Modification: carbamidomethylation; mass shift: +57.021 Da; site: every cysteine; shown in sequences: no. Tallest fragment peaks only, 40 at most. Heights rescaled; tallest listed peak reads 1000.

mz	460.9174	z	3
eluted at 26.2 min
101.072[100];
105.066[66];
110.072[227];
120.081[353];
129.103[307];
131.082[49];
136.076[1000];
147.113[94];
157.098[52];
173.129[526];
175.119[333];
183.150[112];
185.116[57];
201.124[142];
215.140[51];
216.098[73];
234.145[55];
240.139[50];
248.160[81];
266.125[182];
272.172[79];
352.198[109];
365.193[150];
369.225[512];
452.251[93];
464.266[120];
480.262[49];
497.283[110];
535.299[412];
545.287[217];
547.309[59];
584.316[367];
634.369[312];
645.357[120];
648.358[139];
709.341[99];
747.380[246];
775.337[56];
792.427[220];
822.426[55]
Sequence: HQVVAVYSQPPR
P(correct): 0.99
Formula: C62H97N19O17 | Theoretical neutral mass: 1379.7310 Da | Bond coverage: 10 of 11 | Precursor neutral mass: 1379.730 Da | Order taken from the database: H1-Q2
Labelled peaks: {"136.076": "immonium Y", "369.225": "y3", "535.299": "b5", "584.316": "y5", "175.119": "y1", "634.369": "b6", "747.380": "y6", "110.072": "immonium H", "266.125": "b2", "365.193": "b3", "464.266": "b4", "497.283": "y4", "352.198": "y3-NH3", "101.072": "immonium Q", "272.172": "y2", "216.098": "internal-SQ", "185.116": "y3²⁺", "480.262": "y4-NH3"}

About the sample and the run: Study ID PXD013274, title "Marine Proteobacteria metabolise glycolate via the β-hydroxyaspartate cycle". Material from Paracoccus denitrificans PD1222 was analysed. Recorded for this sample: strain: PD1222; material: cells; time: mid-exponential phase; extract: SDS lysate, tryptic peptides (SP3). Peptides were produced with trypsin as the protease. Instrument = Q Exactive.